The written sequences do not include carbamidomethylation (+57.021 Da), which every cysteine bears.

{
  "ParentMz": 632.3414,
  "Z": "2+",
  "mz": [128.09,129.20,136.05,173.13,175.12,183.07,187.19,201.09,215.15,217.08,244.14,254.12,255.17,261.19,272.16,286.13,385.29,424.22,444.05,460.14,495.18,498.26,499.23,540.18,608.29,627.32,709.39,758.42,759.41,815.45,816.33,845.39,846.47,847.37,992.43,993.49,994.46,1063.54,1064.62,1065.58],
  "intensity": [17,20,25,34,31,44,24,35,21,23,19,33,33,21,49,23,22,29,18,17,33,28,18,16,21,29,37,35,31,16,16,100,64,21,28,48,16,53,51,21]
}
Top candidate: VTAFSMELIPR
Confidence: very strong
Not ruled out: none found
PTMs: none; Calculated monoisotopic mass: 1262.6693 Da; Backbone bonds with an ion: 7 of 10; Observed mass: 1262.668 Da; Order not fixed by the main ion series: V1-T2, A3-F4, I9-P10
Assignments: y(7) 845.39, y(7) 13C 846.47, y(9) 1063.54, y(2) or b(3) 272.16, b(2)-18 183.07, y(6) 758.42, b(2) 201.09, a(2) 173.13, b(3)-18 or y(2)-18 254.12, y(1) 175.12, y(5) 627.32, y(4) 498.26, y(8) or b(9) 992.43, y(3) 385.29, a(3) 244.14

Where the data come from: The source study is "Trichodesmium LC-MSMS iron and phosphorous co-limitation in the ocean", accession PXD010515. organism=Trichodesmium erythraeum IMS101. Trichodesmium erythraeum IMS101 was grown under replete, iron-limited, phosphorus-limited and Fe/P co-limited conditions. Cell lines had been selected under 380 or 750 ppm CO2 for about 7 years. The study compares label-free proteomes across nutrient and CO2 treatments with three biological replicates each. Digestion was done with trypsin. The mass spectrometer was Orbitrap Fusion. Expect fragment mass errors of up to 0.5 m/z.